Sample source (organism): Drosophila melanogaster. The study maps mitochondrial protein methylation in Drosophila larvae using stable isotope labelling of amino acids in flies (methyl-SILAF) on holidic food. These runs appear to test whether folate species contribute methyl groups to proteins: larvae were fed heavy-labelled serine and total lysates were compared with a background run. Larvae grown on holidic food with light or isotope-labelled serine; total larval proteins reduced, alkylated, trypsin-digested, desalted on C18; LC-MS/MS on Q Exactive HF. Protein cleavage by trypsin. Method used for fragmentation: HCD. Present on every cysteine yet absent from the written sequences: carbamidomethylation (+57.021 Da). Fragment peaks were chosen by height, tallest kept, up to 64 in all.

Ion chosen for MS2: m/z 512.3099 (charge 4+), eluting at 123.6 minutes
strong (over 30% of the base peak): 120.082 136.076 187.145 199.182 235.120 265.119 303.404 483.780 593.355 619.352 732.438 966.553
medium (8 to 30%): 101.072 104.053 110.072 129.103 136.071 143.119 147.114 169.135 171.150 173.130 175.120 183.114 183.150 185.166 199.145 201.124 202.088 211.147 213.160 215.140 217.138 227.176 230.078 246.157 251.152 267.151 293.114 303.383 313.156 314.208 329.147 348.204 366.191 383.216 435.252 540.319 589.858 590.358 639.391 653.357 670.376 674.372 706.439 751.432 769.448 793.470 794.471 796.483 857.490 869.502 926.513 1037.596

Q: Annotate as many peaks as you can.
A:
110.072	imm(H)
175.120	y1
199.182	a2
227.176	b2
329.147	int. DNV
348.204	int. LPH
435.252	y8²⁺
483.780	y9²⁺
540.319	y10²⁺
589.858	y11²⁺
619.352	y6
639.391	y12²⁺
653.357	b6-NH3
670.376	b6
732.438	y7
751.432	b7-H2O
769.448	b7
869.502	y8
966.553	y9

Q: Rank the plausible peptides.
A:
- LLTLDNVVVLPHIGSATKR	confident

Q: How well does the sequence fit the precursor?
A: Referenced to the computed m/z of 512.3072, the error is +5.3 ppm.

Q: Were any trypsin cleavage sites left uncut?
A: Yes, 1; the enzyme did not cut after K18.

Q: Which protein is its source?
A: Glyoxylate reductase/hydroxypyruvate reductase (CG9331-RA, C6TP73), residues 326 to 344; number of other genes with the same peptide: 1.

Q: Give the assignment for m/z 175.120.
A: What appears at m/z 175.120 is y1, namely the last residue (R), charge 1+.